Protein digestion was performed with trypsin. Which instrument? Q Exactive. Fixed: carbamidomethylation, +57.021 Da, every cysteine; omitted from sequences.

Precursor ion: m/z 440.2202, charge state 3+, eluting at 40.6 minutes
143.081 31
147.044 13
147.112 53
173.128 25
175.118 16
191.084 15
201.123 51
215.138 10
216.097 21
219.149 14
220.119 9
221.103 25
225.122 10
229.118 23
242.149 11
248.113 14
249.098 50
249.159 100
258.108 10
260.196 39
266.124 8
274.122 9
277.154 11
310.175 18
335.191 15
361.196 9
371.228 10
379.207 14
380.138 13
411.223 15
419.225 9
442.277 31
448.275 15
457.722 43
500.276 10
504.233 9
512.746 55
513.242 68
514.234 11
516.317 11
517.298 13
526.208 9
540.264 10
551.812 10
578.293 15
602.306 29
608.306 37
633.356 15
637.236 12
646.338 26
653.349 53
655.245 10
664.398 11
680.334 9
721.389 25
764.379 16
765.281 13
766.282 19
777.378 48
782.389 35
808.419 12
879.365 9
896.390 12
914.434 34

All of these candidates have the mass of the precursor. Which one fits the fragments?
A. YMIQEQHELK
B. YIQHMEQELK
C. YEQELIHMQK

(B)

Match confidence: 99%
Fragment assignments: y1 (147.112), a2 (249.159), y2 (260.196), b2 (277.154), y3-H2O (371.228), int(IQH) (379.207), y7 2+ (457.722), y8-H2O 2+ (512.746), y8-NH3 2+ (513.242), y4 (517.298), int(QHME) (526.208), y9 2+ (578.293), y5 (646.338), y6 (777.378), y7 (914.434)